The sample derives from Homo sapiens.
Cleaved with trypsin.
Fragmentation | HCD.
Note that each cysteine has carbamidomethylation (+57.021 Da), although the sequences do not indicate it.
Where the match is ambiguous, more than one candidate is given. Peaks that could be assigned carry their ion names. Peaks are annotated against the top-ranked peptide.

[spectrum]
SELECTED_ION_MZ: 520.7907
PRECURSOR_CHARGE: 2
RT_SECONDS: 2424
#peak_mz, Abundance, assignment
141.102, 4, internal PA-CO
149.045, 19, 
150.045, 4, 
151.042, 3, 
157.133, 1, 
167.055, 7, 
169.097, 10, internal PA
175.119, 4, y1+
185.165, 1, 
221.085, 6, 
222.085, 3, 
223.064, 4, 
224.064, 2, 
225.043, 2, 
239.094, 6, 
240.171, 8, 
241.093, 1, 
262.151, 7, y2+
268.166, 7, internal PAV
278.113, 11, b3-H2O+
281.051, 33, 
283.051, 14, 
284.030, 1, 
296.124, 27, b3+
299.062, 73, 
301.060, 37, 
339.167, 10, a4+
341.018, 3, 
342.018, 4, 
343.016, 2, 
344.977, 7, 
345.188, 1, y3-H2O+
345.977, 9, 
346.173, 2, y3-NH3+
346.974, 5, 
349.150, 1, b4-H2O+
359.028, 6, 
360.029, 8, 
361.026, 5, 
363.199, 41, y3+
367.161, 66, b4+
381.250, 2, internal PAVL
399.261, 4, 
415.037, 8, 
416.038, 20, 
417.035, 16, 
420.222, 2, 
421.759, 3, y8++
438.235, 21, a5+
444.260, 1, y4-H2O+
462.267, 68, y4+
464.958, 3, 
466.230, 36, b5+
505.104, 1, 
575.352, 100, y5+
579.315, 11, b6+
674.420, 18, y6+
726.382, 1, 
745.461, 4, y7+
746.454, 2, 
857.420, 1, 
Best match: [-17.0265]-QSPAVLVTSR (99%)
Molecular formula: C45H77N13O15
Theoretical neutral mass: 1039.5662 Da
Precursor error: +0.6 ppm
Explained intensity: 58%
From protein: HCLS1-binding protein 3 (HS1BP3, Q53T59)
Location: 2-11
Taxon: Homo sapiens
Precursor neutral mass: 1039.567 Da
Order not shown by the fragments: Q1-S2